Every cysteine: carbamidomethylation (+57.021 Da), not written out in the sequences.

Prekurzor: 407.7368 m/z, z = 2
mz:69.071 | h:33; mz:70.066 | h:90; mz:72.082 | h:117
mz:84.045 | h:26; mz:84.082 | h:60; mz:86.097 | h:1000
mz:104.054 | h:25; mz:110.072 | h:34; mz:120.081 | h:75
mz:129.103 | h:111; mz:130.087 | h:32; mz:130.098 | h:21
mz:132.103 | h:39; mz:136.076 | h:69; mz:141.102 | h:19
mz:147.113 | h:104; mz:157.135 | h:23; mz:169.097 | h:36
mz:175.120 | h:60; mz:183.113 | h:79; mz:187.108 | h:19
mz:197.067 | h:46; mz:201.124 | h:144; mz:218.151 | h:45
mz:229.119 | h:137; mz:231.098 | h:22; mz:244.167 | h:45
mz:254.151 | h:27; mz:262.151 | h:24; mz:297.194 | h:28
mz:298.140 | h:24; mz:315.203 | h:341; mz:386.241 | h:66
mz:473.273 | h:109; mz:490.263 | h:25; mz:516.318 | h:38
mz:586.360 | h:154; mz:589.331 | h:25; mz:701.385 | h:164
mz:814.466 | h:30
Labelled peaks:
ion	m/z
imm P	70.066
imm K-17	84.082
imm L/I	86.097
y1-18	129.103
y1-17	130.087
internal AP-28	141.102
y1	147.113
internal AP	169.097
a2	201.124
y2	218.151
b2	229.119
y3-18	297.194
y3	315.203
y4	386.241
y5	473.273
y6	586.360
y7	701.385
prec	814.466
Peptide call: IDLSAPAK (0.99)
Mods: none; Calculated monoisotopic mass: 813.4596 Da; Bond coverage: 7 of 7; Source protein: Phosphoacetylglucosamine mutase (SMACR_05188, A0A8S8ZSI7); Residues: 122-129; Precursor neutral mass: 813.459 Da; Residues whose order the peaks leave open: none

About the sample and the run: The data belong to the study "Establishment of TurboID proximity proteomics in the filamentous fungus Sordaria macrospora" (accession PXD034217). Species: Sordaria macrospora. Sample conditions: material: mycelium; medium: Sordaria Westergaard's medium with 50 nM biotin and 40 mg/L arginine; time: 4 days growth; treatment: biotin boost 10 µM, 30 min; extract: biotin affinity purification (Strep-Tactin). The digesting enzyme was trypsin. Recorded on Q Exactive HF. Charge deconvolution was applied to those fragments whose charge was readable.